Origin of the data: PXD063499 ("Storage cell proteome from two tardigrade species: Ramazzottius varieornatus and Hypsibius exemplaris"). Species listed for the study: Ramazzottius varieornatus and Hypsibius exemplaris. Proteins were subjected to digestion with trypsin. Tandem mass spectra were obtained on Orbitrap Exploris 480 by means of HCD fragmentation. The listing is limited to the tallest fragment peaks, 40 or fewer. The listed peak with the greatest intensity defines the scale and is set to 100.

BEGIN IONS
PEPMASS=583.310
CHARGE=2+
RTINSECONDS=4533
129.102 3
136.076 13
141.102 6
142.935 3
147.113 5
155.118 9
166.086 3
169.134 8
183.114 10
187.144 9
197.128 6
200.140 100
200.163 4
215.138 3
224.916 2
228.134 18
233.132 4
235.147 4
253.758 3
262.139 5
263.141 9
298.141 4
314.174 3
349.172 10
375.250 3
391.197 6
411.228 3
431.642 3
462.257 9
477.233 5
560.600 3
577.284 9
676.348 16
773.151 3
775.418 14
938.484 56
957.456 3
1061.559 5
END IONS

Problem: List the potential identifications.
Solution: NIYVVDLSDK
How sure: 99%

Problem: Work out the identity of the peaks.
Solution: 200.140 [a2], 938.484 [y8], 228.134 [b2], 676.348 [y6], 775.418 [y7], 136.076 [immonium Y], 349.172 [y3], 263.141 [int YV], 462.257 [y4], 577.284 [y5], 391.197 [b3], 477.233 [int YVVD], 262.139 [y2], 147.113 [y1], 314.174 [int VVD], 129.102 [y1-H2O]